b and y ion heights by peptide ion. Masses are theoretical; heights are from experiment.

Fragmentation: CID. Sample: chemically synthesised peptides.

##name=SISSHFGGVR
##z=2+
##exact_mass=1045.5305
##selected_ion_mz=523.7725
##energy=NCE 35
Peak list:
175.119 <5> "y1"
201.123 <8> "b2"
288.155 <4> "b3"
331.209 <4> "y3"
336.682 <28> "y6²⁺"
375.187 <1> "b4"
380.198 <9> "y7²⁺"
387.182 <1> "b8²⁺"
388.230 <22> "y4"
423.714 <100> "y8²⁺"
480.257 <8> "y9²⁺"
512.246 <9> "b5"
535.299 <33> "y5"
659.315 <9> "b6"
672.358 <20> "y6"
716.336 <3> "b7"
759.390 <13> "y7"
846.422 <56> "y8"
872.426 <5> "b9"
END

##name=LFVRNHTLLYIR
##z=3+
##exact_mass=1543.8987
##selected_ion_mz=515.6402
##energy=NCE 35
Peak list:
261.160 <6> "b2"
384.219 <28> "b6²⁺"
389.745 <6> "y6²⁺"
434.743 <100> "b7²⁺"
451.266 <39> "y3"
491.285 <22> "b8²⁺"
547.827 <11> "b9²⁺"
564.350 <83> "y4"
593.346 <11> "y9²⁺"
629.359 <11> "b10²⁺"
642.880 <67> "y10²⁺"
677.434 <78> "y5"
716.415 <22> "y11²⁺"
767.431 <17> "b6"
778.482 <22> "y6"
END

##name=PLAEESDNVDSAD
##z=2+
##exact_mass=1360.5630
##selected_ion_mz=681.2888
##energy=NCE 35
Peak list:
205.082 <10> "y2"
292.114 <10> "y3"
407.141 <38> "y4"
411.224 <10> "b4"
506.209 <10> "y5"
540.266 <19> "b5"
620.252 <10> "y6"
627.298 <14> "b6"
735.279 <10> "y7"
742.325 <14> "b7"
822.311 <14> "y8"
856.368 <19> "b8"
951.354 <10> "y9"
955.437 <100> "b9"
1070.464 <33> "b10"
1080.396 <5> "y10"
1157.496 <24> "b11"
END

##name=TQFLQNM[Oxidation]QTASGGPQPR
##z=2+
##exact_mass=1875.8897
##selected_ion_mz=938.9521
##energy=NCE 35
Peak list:
272.172 <11> "y2"
377.182 <16> "b3"
490.266 <10> "b4"
497.283 <25> "y4"
554.305 <32> "y5"
611.326 <68> "y6"
618.325 <9> "b5"
630.294 <1> "y12²⁺"
694.323 <6> "y13²⁺"
698.358 <100> "y7"
732.367 <7> "b6"
750.865 <30> "y14²⁺"
769.395 <45> "y8"
824.399 <77> "y15²⁺"
870.443 <41> "y9"
879.403 <15> "b7"
888.428 <2> "y16²⁺"
998.501 <33> "y10"
1007.461 <10> "b8"
1108.509 <12> "b9"
1145.537 <30> "y11"
1179.546 <20> "b10"
1259.580 <68> "y12"
1266.578 <13> "b11"
1323.600 <8> "b12"
1380.621 <8> "b13"
1387.638 <39> "y13"
1500.722 <14> "y14"
1605.733 <24> "b15"
1647.791 <6> "y15"
1702.785 <1> "b16"
END

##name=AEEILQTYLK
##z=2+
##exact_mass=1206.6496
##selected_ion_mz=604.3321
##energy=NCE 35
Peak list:
201.087 <23> "b2"
260.197 <11> "y2"
330.130 <34> "b3"
383.229 <2> "y6²⁺"
423.260 <24> "y3"
443.214 <40> "b4"
504.292 <14> "y8²⁺"
524.308 <52> "y4"
556.298 <45> "b5"
568.814 <3> "y9²⁺"
652.366 <74> "y5"
684.356 <25> "b6"
765.451 <100> "y6"
785.404 <14> "b7"
878.535 <44> "y7"
948.467 <12> "b8"
1007.577 <61> "y8"
1061.551 <28> "b9"
END

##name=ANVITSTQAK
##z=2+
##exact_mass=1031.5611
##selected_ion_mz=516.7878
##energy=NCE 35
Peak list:
186.087 <26> "b2"
218.150 <3> "y2"
285.156 <46> "b3"
346.208 <4> "y3"
398.240 <33> "b4"
424.248 <7> "y8²⁺"
447.256 <10> "y4"
481.269 <7> "y9²⁺"
499.287 <32> "b5"
534.288 <26> "y5"
586.320 <4> "b6"
635.336 <100> "y6"
687.367 <2> "b7"
748.420 <98> "y7"
815.426 <3> "b8"
847.488 <28> "y8"
886.463 <5> "b9"
END

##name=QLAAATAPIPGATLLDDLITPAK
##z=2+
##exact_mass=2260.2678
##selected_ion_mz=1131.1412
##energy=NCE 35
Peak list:
384.224 <2> "b4"
416.250 <4> "y4"
455.261 <4> "b5"
556.309 <3> "b6"
600.348 <1> "y11²⁺"
627.346 <12> "b7"
642.419 <1> "y6"
712.903 <1> "y14²⁺"
724.399 <3> "b8"
757.445 <3> "y7"
817.972 <4> "y16²⁺"
837.483 <8> "b9"
853.490 <2> "y17²⁺"
872.472 <2> "y8"
934.536 <1> "b10"
939.533 <2> "y19²⁺"
975.051 <4> "y20²⁺"
985.556 <4> "y9"
1010.570 <5> "y21²⁺"
1062.594 <2> "b12"
1067.112 <2> "y22²⁺"
1098.641 <4> "y10"
1199.688 <6> "y11"
1270.725 <2> "y12"
1327.747 <1> "y13"
1424.800 <82> "y14"
1504.837 <3> "b16"
1537.884 <1> "y15"
1619.864 <1> "b17"
1634.936 <100> "y16"
1705.974 <12> "y17"
1807.021 <8> "y18"
1846.032 <2> "b19"
1878.058 <2> "y19"
1947.080 <2> "b20"
1949.095 <2> "y20"
END